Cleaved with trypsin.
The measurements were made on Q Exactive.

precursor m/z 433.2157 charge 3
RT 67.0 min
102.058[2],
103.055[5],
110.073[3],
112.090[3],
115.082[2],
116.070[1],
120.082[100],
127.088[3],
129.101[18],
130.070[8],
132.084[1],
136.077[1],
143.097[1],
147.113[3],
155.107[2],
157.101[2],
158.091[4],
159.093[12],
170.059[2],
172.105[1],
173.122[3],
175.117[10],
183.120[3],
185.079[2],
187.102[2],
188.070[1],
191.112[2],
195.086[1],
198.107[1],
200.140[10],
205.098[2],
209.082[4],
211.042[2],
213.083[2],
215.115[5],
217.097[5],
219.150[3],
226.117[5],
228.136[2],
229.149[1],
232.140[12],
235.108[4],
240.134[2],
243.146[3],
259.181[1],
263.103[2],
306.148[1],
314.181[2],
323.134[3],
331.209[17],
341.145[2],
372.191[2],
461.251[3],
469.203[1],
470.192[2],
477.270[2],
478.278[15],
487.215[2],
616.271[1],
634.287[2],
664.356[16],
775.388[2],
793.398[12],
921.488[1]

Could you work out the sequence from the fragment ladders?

A neutral mass of 1296.625 Da follows from the precursor at m/z 433.2157 with charge 3+.

With water plus a proton (19.018) as the starting point, the y ladder from the C-terminus reads:
y1 175.117: +156.099 = R
y2 232.140: +57.023 = G
y3 331.209: +99.069 = V
y4 478.278: +147.069 = F
y5 664.356: +186.078 = W
y6 793.398: +129.042 = E
y7 921.488: +128.090 = K
From the end of the y ladder to the whole peptide (MH+): 376.14 = unidentified residues

With a proton (1.007) as the starting point, the b ladder from the N-terminus reads:
b2 263.103: +262.096 = a gap that could be C(+45.99) + L/I, or D + F, or M + M
b? 634.287: +371.184 = unidentified residues

Joining the ladders at b 263.103 and y 921.488: 114.05 = N

Reading, N- to C-terminus: <262.096>NKEWFVGR (unresolved stretches are given as masses).

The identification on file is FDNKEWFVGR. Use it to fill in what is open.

- FD: calculated 262.095, observed 262.096
Peptide mass: 1296.625 Da (calculated).

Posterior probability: 99%
Ion assignments: 120.082 is immonium F, 158.091 is y(1)-NH3, 159.093 is immonium W, 175.117 is y(1), 215.115 is y(2)-NH3, 232.140 is y(2), 235.108 is a(2), 243.146 is int. NK, 263.103 is b(2), 314.181 is y(3)-NH3, 331.209 is y(3), 372.191 is int. NKE, 461.251 is y(7)++, 478.278 is y(4), 487.215 is int. DNKE, 616.271 is b(5)-H2O, 634.287 is b(5), 664.356 is y(5), 775.388 is y(6)-H2O, 793.398 is y(6), 921.488 is y(7)